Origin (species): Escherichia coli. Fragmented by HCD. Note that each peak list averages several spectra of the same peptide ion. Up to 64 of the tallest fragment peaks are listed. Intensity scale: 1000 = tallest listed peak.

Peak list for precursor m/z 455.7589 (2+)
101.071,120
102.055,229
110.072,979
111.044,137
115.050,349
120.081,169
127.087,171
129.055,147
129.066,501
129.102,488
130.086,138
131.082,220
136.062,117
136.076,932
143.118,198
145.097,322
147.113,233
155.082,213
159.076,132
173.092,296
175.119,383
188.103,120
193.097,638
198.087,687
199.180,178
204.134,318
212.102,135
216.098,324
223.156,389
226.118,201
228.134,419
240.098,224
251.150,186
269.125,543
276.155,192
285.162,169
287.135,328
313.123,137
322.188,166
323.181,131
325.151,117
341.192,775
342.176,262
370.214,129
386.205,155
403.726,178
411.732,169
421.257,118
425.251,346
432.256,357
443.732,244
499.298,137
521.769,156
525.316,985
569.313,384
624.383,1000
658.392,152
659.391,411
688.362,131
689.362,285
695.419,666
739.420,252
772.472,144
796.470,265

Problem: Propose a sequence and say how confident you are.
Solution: [+43.0058]-ATAVAIHGK
Chance of being right: 0.99

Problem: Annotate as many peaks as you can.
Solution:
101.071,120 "?"
102.055,229 "?"
110.072,979 "immonium H"
111.044,137 "?"
115.050,349 "b1"
120.081,169 "?"
127.087,171 "?"
129.055,147 "?"
129.066,501 "?"
129.102,488 "y1-H2O"
130.086,138 "y1-NH3"
131.082,220 "?"
136.062,117 "?"
136.076,932 "?"
143.118,198 "?"
145.097,322 "internal TA-CO"
147.113,233 "y1"
155.082,213 "internal TA-H2O"
159.076,132 "?"
173.092,296 "internal TA"
175.119,383 "?"
188.103,120 "a2"
193.097,638 "?"
198.087,687 "b2-H2O"
199.180,178 "?"
204.134,318 "y2"
212.102,135 "?"
216.098,324 "b2"
223.156,389 "internal IH-CO"
226.118,201 "?"
228.134,419 "?"
240.098,224 "?"
251.150,186 "internal IH"
269.125,543 "b3-H2O"
276.155,192 "?"
285.162,169 "?"
287.135,328 "b3"
313.123,137 "?"
322.188,166 "internal AIH"
323.181,131 "y3-H2O"
325.151,117 "?"
341.192,775 "y3"
342.176,262 "?"
370.214,129 "?"
386.205,155 "b4"
403.726,178 "?"
411.732,169 "?"
421.257,118 "internal VAIH"
425.251,346 "?"
432.256,357 "?"
443.732,244 "?"
499.298,137 "?"
521.769,156 "?"
525.316,985 "y5"
569.313,384 "?"
624.383,1000 "y6"
658.392,152 "?"
659.391,411 "?"
688.362,131 "?"
689.362,285 "?"
695.419,666 "y7"
739.420,252 "?"
772.472,144 "?"
796.470,265 "y8"